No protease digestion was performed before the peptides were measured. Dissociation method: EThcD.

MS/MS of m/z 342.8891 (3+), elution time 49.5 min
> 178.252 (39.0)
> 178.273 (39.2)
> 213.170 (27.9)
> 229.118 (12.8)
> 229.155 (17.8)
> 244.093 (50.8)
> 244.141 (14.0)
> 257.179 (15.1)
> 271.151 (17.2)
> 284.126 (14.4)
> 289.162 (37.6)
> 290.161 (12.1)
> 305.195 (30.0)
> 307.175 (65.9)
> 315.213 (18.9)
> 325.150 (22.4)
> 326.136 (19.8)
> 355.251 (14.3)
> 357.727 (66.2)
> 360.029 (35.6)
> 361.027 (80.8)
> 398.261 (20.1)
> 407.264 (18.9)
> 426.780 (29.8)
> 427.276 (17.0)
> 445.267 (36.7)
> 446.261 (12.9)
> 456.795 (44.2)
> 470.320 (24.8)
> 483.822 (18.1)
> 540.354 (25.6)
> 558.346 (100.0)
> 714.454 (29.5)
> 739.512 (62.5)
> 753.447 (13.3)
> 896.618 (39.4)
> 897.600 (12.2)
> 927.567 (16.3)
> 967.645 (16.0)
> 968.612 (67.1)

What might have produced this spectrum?
DRRLRVVL - very strong, 99%

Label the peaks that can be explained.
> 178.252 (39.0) [?]
> 178.273 (39.2) [?]
> 213.170 (27.9) [?]
> 229.118 (12.8) [?]
> 229.155 (17.8) [?]
> 244.093 (50.8) [?]
> 244.141 (14.0) [a2]
> 257.179 (15.1) [?]
> 271.151 (17.2) [?]
> 284.126 (14.4) [?]
> 289.162 (37.6) [c2]
> 290.161 (12.1) [?]
> 305.195 (30.0) [?]
> 307.175 (65.9) [?]
> 315.213 (18.9) [?]
> 325.150 (22.4) [?]
> 326.136 (19.8) [?]
> 355.251 (14.3) [?]
> 357.727 (66.2) [c5²⁺]
> 360.029 (35.6) [?]
> 361.027 (80.8) [?]
> 398.261 (20.1) [?]
> 407.264 (18.9) [c6²⁺]
> 426.780 (29.8) [?]
> 427.276 (17.0) [?]
> 445.267 (36.7) [c3]
> 446.261 (12.9) [?]
> 456.795 (44.2) [c7²⁺]
> 470.320 (24.8) [z4]
> 483.822 (18.1) [?]
> 540.354 (25.6) [?]
> 558.346 (100.0) [c4]
> 714.454 (29.5) [c5]
> 739.512 (62.5) [z6]
> 753.447 (13.3) [?]
> 896.618 (39.4) [z7+H]
> 897.600 (12.2) [?]
> 927.567 (16.3) [?]
> 967.645 (16.0) [?]
> 968.612 (67.1) [?]

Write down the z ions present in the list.
z4 and z6.

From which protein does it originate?
Extracellular serine/threonine protein kinase FAM20C (FAM20C, Q8IXL6), residues 547 to 554.

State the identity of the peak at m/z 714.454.
m/z 714.454, ion c5, the first 5 residues (DRRLR), charge 1+.